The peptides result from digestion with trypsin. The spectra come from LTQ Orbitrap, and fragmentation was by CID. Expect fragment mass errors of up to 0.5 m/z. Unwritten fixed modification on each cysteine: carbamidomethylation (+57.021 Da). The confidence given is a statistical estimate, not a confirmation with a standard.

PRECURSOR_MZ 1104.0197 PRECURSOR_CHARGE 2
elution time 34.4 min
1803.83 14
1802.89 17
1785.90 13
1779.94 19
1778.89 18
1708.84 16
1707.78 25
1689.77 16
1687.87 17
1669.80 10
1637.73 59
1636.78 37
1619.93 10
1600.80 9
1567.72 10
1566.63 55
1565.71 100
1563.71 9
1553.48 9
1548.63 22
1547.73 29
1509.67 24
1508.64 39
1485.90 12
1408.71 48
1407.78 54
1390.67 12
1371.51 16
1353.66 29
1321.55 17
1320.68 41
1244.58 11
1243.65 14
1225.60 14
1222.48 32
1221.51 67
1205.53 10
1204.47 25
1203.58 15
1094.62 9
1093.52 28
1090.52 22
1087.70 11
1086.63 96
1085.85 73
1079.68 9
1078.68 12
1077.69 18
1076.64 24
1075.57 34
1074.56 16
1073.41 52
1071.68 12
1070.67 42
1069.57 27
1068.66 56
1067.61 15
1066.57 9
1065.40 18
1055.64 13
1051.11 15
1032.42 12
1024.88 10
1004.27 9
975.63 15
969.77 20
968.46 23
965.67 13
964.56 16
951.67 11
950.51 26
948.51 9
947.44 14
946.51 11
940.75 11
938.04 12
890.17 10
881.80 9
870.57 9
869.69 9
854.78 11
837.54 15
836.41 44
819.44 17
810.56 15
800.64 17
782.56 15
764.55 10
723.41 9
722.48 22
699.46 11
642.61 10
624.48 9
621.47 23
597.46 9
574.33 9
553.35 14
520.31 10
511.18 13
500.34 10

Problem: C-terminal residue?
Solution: The residue is lysine (K).

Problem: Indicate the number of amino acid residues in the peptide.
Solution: The peptide has 21 residues.

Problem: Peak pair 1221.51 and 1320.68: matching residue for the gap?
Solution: gap=99.17; residue=valine (V); residue mass=99.07

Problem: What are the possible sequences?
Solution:
#1 LSEVAAAGTSVQEQNTTDEEK	0.99

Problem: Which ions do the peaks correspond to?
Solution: [(1565.71, "y14"), (1221.51, "y10"), (1566.63, "y14 13C"), (1407.78, "y12"), (1408.71, "y12 13C"), (836.41, "y7"), (1320.68, "y11"), (1508.64, "y13"), (1636.78, "y15"), (1222.48, "y10 13C"), (1547.73, "y14-H2O"), (1353.66, "b14-H2O"), (1093.52, "y9"), (1707.78, "y16"), (1509.67, "y13 13C"), (968.46, "b11-H2O"), (722.48, "y6"), (1548.63, "y14-H2O 13C"), (1779.94, "y17 13C"), (1778.89, "y17"), (1321.55, "y11 13C"), (1687.87, "b17"), (1802.89, "b18"), (964.56, "y8"), (1689.77, "y16-H2O"), (1708.84, "y16 13C"), (837.54, "y7 13C"), (1203.58, "y10-H2O"), (1225.60, "b13-H2O"), (947.44, "y8-NH3"), (1243.65, "b13"), (1803.83, "b18 13C"), (553.35, "b6-H2O"), (1785.90, "b18-NH3"), (965.67, "y8 13C"), (1485.90, "b15"), (1390.67, "y12-NH3"), (1244.58, "b13 13C"), (699.46, "b8"), (500.34, "b5"), (1669.80, "b17-H2O"), (890.17, "y17²⁺"), (520.31, "y4"), (948.51, "y8-NH3 13C"), (723.41, "y6 13C"), (624.48, "b7-H2O"), (1094.62, "y9 13C")]

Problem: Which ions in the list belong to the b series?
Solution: b5, b8, b13, b15, b17 and b18.

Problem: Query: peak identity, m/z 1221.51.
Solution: For m/z 1221.51, the assignment is y10: the last 10 residues (QEQNTTDEEK), charge 1+.

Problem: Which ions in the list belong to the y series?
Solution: y4, y6, y7, y8, y9, y10, y11, y12, y13, y14, y15, y16 and y17.